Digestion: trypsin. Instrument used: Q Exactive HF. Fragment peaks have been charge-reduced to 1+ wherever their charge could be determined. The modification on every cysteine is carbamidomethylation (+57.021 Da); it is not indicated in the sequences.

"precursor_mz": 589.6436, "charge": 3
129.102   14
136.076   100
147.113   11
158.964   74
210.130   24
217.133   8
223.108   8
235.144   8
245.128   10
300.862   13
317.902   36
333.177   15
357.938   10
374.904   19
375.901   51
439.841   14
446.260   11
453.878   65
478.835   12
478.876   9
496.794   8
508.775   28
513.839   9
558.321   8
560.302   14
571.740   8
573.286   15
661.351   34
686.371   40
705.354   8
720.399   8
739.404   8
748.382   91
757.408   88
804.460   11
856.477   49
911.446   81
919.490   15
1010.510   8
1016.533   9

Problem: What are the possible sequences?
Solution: {"KSLEDLAVYSTNLGEK": "99%"}

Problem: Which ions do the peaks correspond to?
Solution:
* 129.102 = y1-H2O
* 136.076 = Imm-Y
* 147.113 = y1
* 333.177 = y3
* 446.260 = y4
* 560.302 = y5
* 573.286 = b5
* 661.351 = y6
* 686.371 = b6
* 739.404 = b7-H2O
* 748.382 = y7
* 757.408 = b7
* 856.477 = b8
* 911.446 = y8
* 1010.510 = y9

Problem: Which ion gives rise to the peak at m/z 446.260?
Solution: The identity of the m/z 446.260 peak is y4: the last 4 residues (LGEK), charge 1+.

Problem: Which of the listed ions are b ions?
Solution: b5, b6, b7 and b8.

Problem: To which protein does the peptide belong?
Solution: A-type ATP synthase subunit I (atpI, A0A060HN12), residues 179 to 194.

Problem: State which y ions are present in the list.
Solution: y1, y3, y4, y5, y6, y7, y8 and y9.